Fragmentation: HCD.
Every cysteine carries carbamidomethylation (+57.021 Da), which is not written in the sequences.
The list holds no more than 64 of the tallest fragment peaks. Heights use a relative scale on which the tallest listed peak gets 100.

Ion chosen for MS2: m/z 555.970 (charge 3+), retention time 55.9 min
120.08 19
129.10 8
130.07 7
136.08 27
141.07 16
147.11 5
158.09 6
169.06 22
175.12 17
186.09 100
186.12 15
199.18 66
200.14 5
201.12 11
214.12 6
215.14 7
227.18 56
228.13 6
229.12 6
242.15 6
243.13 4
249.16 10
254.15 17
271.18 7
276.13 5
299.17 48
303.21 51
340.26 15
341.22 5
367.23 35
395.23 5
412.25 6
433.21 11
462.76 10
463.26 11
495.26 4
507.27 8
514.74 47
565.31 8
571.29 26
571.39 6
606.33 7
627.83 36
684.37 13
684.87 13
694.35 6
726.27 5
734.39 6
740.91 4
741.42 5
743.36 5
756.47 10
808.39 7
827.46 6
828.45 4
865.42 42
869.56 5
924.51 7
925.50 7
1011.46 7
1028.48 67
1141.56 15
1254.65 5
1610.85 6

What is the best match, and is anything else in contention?
1. ANLILIYGNEFDKR | 99%

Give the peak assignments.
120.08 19 imm(F)
129.10 8 unassigned
130.07 7 unassigned
136.08 27 imm(Y)
141.07 16 unassigned
147.11 5 unassigned
158.09 6 a2
169.06 22 b2-NH3
175.12 17 y1
186.09 100 b2
186.12 15 unassigned
199.18 66 internal LI-CO
200.14 5 internal NL-CO
201.12 11 unassigned
214.12 6 unassigned
215.14 7 unassigned
227.18 56 internal LI
228.13 6 internal NL
229.12 6 unassigned
242.15 6 unassigned
243.13 4 unassigned
249.16 10 unassigned
254.15 17 unassigned
271.18 7 a3
276.13 5 unassigned
299.17 48 b3
303.21 51 y2
340.26 15 internal LIL
341.22 5 internal NLI
367.23 35 unassigned
395.23 5 b4-NH3
412.25 6 b4
433.21 11 y7^2
462.76 10 unassigned
463.26 11 unassigned
495.26 4 unassigned
507.27 8 unassigned
514.74 47 y8^2
565.31 8 y4
571.29 26 y9^2
571.39 6 unassigned
606.33 7 unassigned
627.83 36 y10^2
684.37 13 y11^2
684.87 13 y11^2 isotope
694.35 6 y5
726.27 5 unassigned
734.39 6 unassigned
740.91 4 y12^2
741.42 5 y12^2 isotope
743.36 5 unassigned
756.47 10 unassigned
808.39 7 y6
827.46 6 unassigned
828.45 4 unassigned
865.42 42 y7
869.56 5 unassigned
924.51 7 unassigned
925.50 7 unassigned
1011.46 7 y8-NH3
1028.48 67 y8
1141.56 15 y9
1254.65 5 y10
1610.85 6 unassigned

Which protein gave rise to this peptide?
Interleukin-20 receptor subunit alpha (IL20RA, Q9UHF4), residues 286 to 299.

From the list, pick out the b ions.
b2, b3 and b4.

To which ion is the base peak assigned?
You are looking at b2 at m/z 186.09, which corresponds to the first 2 residues (AN), charge 1+.

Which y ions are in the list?
y1, y2, y4, y5, y6, y7, y8, y9, y10, y11 and y12.